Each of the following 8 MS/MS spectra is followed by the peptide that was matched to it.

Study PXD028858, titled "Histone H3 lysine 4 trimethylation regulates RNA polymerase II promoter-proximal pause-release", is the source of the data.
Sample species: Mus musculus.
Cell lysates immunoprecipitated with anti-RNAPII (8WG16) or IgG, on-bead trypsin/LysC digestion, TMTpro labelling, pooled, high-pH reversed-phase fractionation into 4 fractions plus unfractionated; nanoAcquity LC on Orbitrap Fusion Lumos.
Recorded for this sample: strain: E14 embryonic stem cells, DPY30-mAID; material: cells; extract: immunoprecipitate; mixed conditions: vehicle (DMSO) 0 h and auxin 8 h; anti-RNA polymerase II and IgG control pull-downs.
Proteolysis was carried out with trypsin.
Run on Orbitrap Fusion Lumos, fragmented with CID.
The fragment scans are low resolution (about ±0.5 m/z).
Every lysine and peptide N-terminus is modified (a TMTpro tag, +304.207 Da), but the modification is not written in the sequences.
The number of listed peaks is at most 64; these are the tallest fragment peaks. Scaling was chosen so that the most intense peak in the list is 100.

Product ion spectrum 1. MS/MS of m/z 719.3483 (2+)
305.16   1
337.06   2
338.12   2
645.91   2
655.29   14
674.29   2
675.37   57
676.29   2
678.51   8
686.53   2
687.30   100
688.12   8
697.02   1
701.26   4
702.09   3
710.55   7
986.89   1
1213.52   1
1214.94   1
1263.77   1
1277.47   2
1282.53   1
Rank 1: M(ox)GAGLGHGM(ox)DR - high
Mods: oxidation on M1 and oxidation on M9; Molecular formula: C51[13C]7H97N17[15N]2O19S2; Precursor error: -0.3 ppm; Share of listed intensity explained: 4%; From protein: Heterogeneous nuclear ribonucleoprotein M (Hnrnpm, Q9D0E1); Position in protein: 418-428; Measured neutral mass: 1436.682 Da
Peak labels:
* 1263.77 = b10
* 710.55 = p-H2O++

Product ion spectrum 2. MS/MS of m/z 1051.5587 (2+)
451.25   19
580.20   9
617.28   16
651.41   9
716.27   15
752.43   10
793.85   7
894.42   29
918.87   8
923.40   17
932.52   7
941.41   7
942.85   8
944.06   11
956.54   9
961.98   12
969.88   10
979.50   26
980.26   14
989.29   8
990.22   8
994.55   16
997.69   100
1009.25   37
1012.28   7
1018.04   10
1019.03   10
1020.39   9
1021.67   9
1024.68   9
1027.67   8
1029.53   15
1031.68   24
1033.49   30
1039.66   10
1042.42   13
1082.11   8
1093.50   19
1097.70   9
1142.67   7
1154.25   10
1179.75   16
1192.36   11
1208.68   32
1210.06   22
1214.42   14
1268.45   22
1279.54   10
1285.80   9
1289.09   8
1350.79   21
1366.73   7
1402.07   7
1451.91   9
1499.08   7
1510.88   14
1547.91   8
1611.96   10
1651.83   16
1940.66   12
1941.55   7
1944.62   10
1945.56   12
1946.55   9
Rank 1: GETTTEAVDAATAEK - very high
Mods: only the fixed ones; Molecular formula: C76[13C]14H150N18[15N]4O34; Precursor error: -0.4 ppm; Share of listed intensity explained: 34%; From protein: Immunoglobulin G-binding protein G (spg, P06654); Position in protein: 240-254; Measured neutral mass: 2101.103 Da
Peak labels:
* 451.25 = y1
* 580.20 = y2
* 651.41 = y3
* 752.43 = y4
* 894.42 = y6
* 1009.25 = y7
* 1179.75 = y9
* 1510.88 = y12
* 1611.96 = y13
* 923.40 = b6
* 994.55 = b7
* 1093.50 = b8
* 1208.68 = b9
* 1279.54 = b10
* 1350.79 = b11
* 1451.91 = b12
* 1651.83 = b14
* 1042.42 = p-H2O++

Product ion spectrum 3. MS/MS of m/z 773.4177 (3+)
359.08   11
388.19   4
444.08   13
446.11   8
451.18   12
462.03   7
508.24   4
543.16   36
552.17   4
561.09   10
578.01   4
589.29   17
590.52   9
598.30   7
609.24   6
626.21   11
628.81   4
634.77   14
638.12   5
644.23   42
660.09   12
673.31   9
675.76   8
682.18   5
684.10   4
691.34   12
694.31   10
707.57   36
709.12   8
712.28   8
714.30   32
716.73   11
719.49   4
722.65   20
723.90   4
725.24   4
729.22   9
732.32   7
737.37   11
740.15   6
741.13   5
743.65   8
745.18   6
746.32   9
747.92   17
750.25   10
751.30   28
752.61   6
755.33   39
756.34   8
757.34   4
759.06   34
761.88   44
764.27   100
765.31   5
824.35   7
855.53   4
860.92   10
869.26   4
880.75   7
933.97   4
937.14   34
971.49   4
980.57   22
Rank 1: YLALQDLM(ox)LLSQYSPSR - high
Mods: oxidation on M8; Molecular formula: C98[13C]7H169N23[15N]2O31S; Precursor error: +0.0 ppm; Share of listed intensity explained: 17%; From protein: Nucleoporin NDC1 (Ndc1, Q8VCB1); Position in protein: 330-346; Measured neutral mass: 2317.231 Da
Peak labels:
* 359.08 = y3
* 446.11 = y4
* 609.24 = y5
* 737.37 = y6
* 824.35 = y7
* 869.26 = y15++
* 634.77 = b8++
* 691.34 = b9++
* 747.92 = b10++
* 855.53 = b12++
* 937.14 = b13++
* 980.57 = b14++ or a6

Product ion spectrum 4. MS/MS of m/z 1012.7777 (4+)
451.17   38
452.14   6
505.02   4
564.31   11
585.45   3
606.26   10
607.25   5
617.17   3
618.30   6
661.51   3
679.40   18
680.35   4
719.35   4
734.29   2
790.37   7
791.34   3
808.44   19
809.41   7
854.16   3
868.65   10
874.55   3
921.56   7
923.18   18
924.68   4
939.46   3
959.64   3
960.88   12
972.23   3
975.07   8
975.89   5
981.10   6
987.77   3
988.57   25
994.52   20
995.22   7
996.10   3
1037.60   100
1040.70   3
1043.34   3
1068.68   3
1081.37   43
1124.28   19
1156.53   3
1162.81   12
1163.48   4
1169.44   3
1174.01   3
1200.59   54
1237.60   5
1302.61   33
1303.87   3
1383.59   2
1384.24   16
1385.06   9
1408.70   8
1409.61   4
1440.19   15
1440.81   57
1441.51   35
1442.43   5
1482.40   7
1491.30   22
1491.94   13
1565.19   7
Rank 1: GVDNTFADELVELSTALEHQEYITFLEDLK - high
Mods: only the fixed ones; Molecular formula: C170[13C]14H285N37[15N]4O60; Precursor error: -1.1 ppm; Share of listed intensity explained: 38%; From protein: Complement component 1 Q subcomponent-binding protein, mitochondrial (C1qbp, O35658); Position in protein: 243-272; Measured neutral mass: 4047.082 Da
Peak labels:
* 451.17 = y1
* 564.31 = y2
* 679.40 = y3
* 808.44 = y4
* 921.56 = y5
* 585.45 = y7++
* 1037.60 = y24+++
* 1124.28 = b8
* 1040.70 = b17++
* 1237.60 = b20++
* 1302.61 = b21++
* 1383.59 = b22++
* 1440.19 = b23++
* 790.37 = y4-H2O
* 939.46 = b15-H2O++
* 452.14 = y1 iso1
* 680.35 = y3 iso1
* 809.41 = y4 iso1

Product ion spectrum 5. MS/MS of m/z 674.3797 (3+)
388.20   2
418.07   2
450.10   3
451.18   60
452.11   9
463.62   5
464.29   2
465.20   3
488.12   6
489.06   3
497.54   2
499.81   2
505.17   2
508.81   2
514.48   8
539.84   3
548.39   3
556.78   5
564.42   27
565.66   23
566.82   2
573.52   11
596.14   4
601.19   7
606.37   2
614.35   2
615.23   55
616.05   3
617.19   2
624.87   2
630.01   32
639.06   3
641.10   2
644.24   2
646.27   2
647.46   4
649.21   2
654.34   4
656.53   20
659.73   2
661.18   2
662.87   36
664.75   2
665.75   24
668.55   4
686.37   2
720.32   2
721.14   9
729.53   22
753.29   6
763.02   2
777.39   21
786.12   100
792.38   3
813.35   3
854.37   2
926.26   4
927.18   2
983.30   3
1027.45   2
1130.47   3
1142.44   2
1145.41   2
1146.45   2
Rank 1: LTM(ox)FLTDSNNIK - very high
Mods: oxidation on M3; Molecular formula: C77[13C]14H151N17[15N]4O27S; Precursor error: +0.6 ppm; Share of listed intensity explained: 53%; From protein: Lysine--tRNA ligase (Kars1, Q99MN1); Position in protein: 552-563; Measured neutral mass: 2020.117 Da
Peak labels:
* 451.18 = y1
* 564.42 = y2
* 792.38 = y4
* 548.39 = y7++
* 813.35 = b4
* 1027.45 = b6
* 514.48 = b6++
* 1142.44 = b7
* 615.23 = b8++
* 729.53 = b10++
* 786.12 = b11++
* 777.39 = b11-H2O++ or b11-NH3++
* 452.11 = y1 iso1

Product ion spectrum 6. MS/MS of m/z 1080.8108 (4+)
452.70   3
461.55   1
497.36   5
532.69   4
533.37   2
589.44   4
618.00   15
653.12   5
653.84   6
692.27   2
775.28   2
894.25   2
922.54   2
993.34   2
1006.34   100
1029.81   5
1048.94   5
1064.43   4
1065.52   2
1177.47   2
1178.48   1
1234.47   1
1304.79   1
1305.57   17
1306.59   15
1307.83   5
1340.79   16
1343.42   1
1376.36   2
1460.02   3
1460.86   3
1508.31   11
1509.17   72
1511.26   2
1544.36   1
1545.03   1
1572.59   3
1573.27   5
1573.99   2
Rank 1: EEETEAAIGAPPAAPEGPETKPVLM(ox)PLTEGPGAEGPR - high
Mods: oxidation on M25; Molecular formula: C176[13C]14H305N43[15N]4O64S; Precursor error: +0.3 ppm; Share of listed intensity explained: 57%; From protein: Transcription intermediary factor 1-beta (Trim28, Q62318); Position in protein: 555-591; Measured neutral mass: 4319.214 Da
Peak labels:
* 1460.02 = y26++
* 1508.31 = y27++
* 1006.34 = y27+++
* 1029.81 = y28+++
* 1572.59 = y29++
* 1048.94 = y29+++
* 497.36 = b6++
* 1064.43 = b7
* 589.44 = b8++
* 618.00 = b9++
* 1305.57 = b10
* 1065.52 = b7 iso1
* 1306.59 = b10 iso1

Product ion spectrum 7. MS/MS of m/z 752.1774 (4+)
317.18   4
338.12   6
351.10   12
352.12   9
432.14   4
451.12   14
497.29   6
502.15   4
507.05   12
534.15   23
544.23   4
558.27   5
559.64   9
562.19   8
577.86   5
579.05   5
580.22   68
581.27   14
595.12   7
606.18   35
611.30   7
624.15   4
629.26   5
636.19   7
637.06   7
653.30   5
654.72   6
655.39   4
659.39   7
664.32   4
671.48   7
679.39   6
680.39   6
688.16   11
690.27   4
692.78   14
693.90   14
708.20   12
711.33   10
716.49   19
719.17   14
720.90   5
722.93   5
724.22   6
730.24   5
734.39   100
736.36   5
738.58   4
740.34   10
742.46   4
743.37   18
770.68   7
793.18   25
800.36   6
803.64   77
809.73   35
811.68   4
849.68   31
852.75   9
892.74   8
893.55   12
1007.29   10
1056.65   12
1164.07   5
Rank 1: EGSPLEGLALLEALSEVVQSVEK - high
Mods: only the fixed ones; Molecular formula: C121[13C]14H227N27[15N]4O44; Precursor error: -0.8 ppm; Share of listed intensity explained: 25%; From protein: Elongator complex protein 1 (Elp1, Q7TT37); Position in protein: 1210-1232; Measured neutral mass: 3004.680 Da
Peak labels:
* 451.12 = y1
* 580.22 = y2
* 679.39 = y3
* 711.33 = y10++
* 811.68 = y12++
* 692.78 = b11++
* 793.18 = b13++
* 849.68 = b14++
* 1007.29 = b17++
* 1056.65 = b18++
* 581.27 = y2 iso1

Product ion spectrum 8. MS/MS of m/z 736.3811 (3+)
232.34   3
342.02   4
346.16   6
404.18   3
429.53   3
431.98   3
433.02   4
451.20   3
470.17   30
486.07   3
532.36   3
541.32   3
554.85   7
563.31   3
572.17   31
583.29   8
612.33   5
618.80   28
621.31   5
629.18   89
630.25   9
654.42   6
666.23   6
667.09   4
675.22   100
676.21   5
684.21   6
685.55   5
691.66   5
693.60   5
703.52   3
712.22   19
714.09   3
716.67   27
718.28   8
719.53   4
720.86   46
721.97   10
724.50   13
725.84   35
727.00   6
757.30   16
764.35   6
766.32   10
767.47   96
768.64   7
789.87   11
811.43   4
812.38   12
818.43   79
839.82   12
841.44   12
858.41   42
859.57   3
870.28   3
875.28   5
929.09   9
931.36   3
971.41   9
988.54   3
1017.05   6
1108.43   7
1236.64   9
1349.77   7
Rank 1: VSYIPDEQITQGPENGR - very high
Mods: only the fixed ones; Molecular formula: C89[13C]7H152N24[15N]2O33; Precursor error: +1.1 ppm; Share of listed intensity explained: 71%; From protein: Insulin-like growth factor 2 mRNA-binding protein 1 (Igf2bp1, O88477); Position in protein: 151-167; Measured neutral mass: 2206.121 Da
Peak labels:
* 346.16 = y3
* 572.17 = y5
* 629.18 = y6
* 757.30 = y7
* 858.41 = y8
* 971.41 = y9
* 720.86 = y13++
* 404.18 = b1
* 654.42 = b3
* 767.47 = b4
* 1108.43 = b7
* 1236.64 = b8
* 618.80 = b8++
* 1349.77 = b9
* 675.22 = b9++
* 725.84 = b10++
* 789.87 = b11++
* 818.43 = b12++
* 931.36 = b14++
* 988.54 = b15++
* 1017.05 = b16++
* 712.22 = y13-H2O++ or y13-NH3++
* 630.25 = y6 iso1
* 768.64 = b4 iso1
* 859.57 = y8 iso1